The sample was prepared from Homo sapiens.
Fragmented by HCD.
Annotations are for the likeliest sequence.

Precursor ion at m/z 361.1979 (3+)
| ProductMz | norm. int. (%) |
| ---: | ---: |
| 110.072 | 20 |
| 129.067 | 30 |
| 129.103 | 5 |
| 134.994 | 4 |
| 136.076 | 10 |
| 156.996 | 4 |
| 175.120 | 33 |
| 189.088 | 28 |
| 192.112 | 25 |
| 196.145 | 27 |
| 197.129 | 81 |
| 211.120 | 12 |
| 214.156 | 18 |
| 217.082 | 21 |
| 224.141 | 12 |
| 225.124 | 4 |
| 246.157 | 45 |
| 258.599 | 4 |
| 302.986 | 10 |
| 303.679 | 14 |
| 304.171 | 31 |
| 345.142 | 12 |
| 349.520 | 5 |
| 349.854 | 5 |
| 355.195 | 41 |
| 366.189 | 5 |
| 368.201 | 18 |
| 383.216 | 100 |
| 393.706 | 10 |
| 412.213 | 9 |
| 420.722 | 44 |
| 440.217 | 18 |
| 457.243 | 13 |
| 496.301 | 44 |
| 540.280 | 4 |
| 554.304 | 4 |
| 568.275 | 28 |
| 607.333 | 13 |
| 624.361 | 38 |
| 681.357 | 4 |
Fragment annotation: 383.216 y3, 246.157 y2, 496.301 y4, 420.722 y7++, 355.195 parent-H2O+++, 624.361 y5, 175.120 y1, 304.171 y5-NH3++, 189.088 SE-CO internal, 568.275 b5-H2O, 192.112 y3++, 217.082 SE internal, 110.072 immonium H, 368.201 y6-H2O++, 440.217 b4-H2O, 214.156 a2, 607.333 y5-NH3, 345.142 SEQ internal, 224.141 b2-H2O, 366.189 y3-NH3, 681.357 b6-H2O, 225.124 b2-NH3
Best candidate: QISEQIHAR
Est. probability: 0.99
Monoisotopic mass: 1080.5676 Da | Error: +3.9 ppm | Matched intensity: 70% | Bonds covered: 6 of 8 | Protein match: SH3 domain-binding protein 5-like (SH3BP5L, Q7L8J4) | Position in protein: 266-274 | Residues whose order the peaks leave open: Q1-I2, S3-E4